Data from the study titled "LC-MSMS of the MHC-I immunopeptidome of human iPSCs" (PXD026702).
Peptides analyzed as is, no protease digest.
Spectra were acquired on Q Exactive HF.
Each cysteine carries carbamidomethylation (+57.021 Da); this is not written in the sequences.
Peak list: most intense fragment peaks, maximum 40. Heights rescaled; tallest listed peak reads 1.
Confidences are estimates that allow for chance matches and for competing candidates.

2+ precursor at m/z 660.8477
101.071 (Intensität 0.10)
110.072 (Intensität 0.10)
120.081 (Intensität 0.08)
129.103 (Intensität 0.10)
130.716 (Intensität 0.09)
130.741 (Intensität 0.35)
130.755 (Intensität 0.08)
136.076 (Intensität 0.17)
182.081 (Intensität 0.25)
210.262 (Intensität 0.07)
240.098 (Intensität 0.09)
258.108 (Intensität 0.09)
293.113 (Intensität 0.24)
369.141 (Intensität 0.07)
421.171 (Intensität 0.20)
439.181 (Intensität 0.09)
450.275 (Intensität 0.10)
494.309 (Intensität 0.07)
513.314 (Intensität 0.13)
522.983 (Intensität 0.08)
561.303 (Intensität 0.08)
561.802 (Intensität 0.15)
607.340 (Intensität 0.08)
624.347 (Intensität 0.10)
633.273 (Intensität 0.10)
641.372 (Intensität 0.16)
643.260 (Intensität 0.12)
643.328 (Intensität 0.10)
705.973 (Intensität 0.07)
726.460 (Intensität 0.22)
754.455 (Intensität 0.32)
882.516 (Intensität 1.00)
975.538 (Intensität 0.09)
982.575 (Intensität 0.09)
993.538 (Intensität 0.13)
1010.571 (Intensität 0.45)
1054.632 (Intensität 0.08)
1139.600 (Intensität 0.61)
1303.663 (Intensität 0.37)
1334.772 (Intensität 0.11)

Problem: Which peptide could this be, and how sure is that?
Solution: RKVEQLQQEY, probability 0.99

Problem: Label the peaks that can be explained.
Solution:
101.07  imm(Q)
136.08  imm(Y)
182.08  y1
240.10  int EQ-H2O
258.11  int EQ
293.11  y2-H2O
421.17  y3-H2O
439.18  y3
513.31  b4
561.30  b9-H2O 2+
561.80  b9-NH3 2+
624.35  b5-NH3
641.37  b5
726.46  a6
754.46  b6
882.52  b7
982.58  a8
993.54  b8-NH3
1010.57  b8

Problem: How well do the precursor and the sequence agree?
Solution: Calc. m/z 660.8490, error -1.9 ppm.

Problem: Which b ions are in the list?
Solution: b4, b5, b6, b7 and b8.

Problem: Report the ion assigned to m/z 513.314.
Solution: The ion at m/z 513.314 is b4, corresponding to the first 4 residues (RKVE), charge 1+.

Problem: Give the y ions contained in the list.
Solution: y1 and y3.